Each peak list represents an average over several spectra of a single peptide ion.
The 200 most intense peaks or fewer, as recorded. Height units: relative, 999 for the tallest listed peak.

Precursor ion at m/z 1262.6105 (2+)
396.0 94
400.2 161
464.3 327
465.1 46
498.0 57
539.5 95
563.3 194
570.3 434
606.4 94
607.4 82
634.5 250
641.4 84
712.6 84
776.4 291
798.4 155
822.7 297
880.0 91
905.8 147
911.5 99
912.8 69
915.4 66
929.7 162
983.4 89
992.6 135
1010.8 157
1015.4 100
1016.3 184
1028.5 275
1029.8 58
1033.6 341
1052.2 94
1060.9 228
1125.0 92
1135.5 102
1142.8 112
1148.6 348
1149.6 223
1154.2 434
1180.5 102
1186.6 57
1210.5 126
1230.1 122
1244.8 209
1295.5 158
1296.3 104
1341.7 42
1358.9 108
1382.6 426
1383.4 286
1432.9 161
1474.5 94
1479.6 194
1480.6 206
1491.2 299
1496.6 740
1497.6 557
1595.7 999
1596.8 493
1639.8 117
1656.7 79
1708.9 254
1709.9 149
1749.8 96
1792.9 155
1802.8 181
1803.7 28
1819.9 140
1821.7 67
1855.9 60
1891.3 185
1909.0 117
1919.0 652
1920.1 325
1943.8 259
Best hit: AFADGGSPLIVNSFDQEAAAVAM[Oxidation]AR
Reliability: 0.99
Intensity explained: 62%
Backbone bonds with an ion: 14 of 24
Organism: Schizosaccharomyces pombe
Order not fixed by the main ion series: A1-S7, Q16-E17, A22-R25
Fragment annotation: y4 = 464.3; y4 iso1 = 465.1; y5 = 563.3; b7 = 606.4; y6 = 634.5; y8 = 776.4; b9-H2O or y15²⁺ = 798.4; b10-H2O or y17²⁺ = 911.5; b10 = 929.7; b11 = 1028.5; y10 = 1033.6; b12 = 1142.8; y11 = 1148.6; y11 iso1 = 1149.6; y12 = 1295.5; y12 iso1 = 1296.3; y13 = 1382.6; y13 iso1 = 1383.4; y14-NH3 = 1479.6; y14-NH3 iso1 = 1480.6; y14 = 1496.6; y14 iso1 = 1497.6; y15 = 1595.7; y15 iso1 = 1596.8; y16 = 1708.9; y16 iso1 = 1709.9; b18-NH3 = 1802.8; b18-NH3 iso1 = 1803.7; b18 = 1819.9; y17 = 1821.7; y18 = 1919.0; y18 iso1 = 1920.1; b20-H2O = 1943.8

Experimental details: The sample derives from Schizosaccharomyces pombe. Spectra were acquired by CID fragmentation. Fragment masses are of low resolution, good to about 0.5 m/z.